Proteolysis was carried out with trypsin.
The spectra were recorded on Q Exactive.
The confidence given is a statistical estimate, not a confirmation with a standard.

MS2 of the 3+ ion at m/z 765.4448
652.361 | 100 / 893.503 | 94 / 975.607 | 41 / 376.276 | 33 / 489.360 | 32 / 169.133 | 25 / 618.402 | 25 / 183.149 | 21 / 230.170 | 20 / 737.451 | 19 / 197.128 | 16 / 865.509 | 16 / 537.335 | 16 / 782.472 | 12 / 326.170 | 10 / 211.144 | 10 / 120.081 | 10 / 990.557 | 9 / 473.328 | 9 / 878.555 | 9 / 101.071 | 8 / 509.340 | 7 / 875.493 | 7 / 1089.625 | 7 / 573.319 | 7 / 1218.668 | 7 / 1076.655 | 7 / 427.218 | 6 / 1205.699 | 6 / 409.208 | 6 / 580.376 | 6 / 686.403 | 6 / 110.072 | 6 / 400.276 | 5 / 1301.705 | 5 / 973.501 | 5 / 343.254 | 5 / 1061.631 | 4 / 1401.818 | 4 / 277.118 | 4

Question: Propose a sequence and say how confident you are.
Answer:
* [TMT6plex]-IGHDIQPVETPIFELK[TMT6plex] (prob. 99%)

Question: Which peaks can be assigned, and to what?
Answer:
101.071	immonium Q
110.072	immonium H
120.081	immonium F
169.133	int(PV-CO)
183.149	int(PI-CO)
197.128	int(PV)
211.144	int(PI)
230.170	tag ion
277.118	int(FE)
326.170	int(PVE)
343.254	b1
376.276	y1
400.276	b2
427.218	int(PVET)
489.360	y2
509.340	a3
537.335	b3
618.402	y3
652.361	b4
865.509	a6
875.493	b6-H2O
878.555	y5
893.503	b6
975.607	y6
990.557	b7
1061.631	a8
1076.655	y7
1089.625	b8
1205.699	y8
1218.668	b9
1301.705	b10-H2O
1401.818	y10

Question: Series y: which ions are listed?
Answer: y1, y2, y3, y5, y6, y7, y8 and y10.

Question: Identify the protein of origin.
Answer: Adenine DNA glycosylase (QU38_07230, A0AA40JNA0), residues 276 to 291 (shared; other genes: 1).